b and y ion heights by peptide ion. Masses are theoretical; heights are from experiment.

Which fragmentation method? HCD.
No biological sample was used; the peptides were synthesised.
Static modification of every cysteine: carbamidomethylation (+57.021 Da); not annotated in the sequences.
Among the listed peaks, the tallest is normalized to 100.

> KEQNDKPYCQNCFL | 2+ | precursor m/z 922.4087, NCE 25
{132.102, 2%} y1
{258.145, 5%} b2
{279.170, 7%} y2
{386.203, 7%} b3
{439.201, 15%} y3
{500.246, 3%} b4
{553.244, 9%} y4
{615.273, 39%} b5
{681.302, 7%} y5
{703.312, 17%} b11++
{729.811, 2%} y11++
{743.368, 85%} b6
{783.327, 54%} b12++
{793.840, 6%} y12++
{840.421, 3%} b7
{841.333, 13%} y6
{856.861, 100%} b13++
{858.361, 10%} y13++
{1003.484, 22%} b8
{1101.449, 65%} y8
{1163.515, 11%} b9
{1229.544, 16%} y9
{1291.574, 10%} b10
{1344.571, 4%} y10
{1405.616, 6%} b11

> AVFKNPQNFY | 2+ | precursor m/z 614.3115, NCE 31
{171.113, 100%} b2
{182.081, 38%} y1
{329.150, 74%} y2
{446.276, 16%} b4
{450.240, 22%} b8++
{560.319, 78%} b5
{668.304, 72%} y5
{785.430, 51%} b7
{899.473, 63%} b8
{910.442, 35%} y7
{1057.510, 52%} y8

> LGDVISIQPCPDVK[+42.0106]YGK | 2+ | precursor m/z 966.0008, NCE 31
{204.134, 3%} y2
{286.140, 42%} b3
{367.198, 13%} y3
{385.208, 29%} b4
{498.292, 6%} b5
{537.303, 23%} y4
{585.324, 8%} b6
{636.372, 15%} y5
{848.451, 35%} y7
{1008.482, 7%} y8
{1105.535, 100%} y9
{1233.593, 8%} y10
{1346.677, 8%} y11
{1433.709, 19%} y12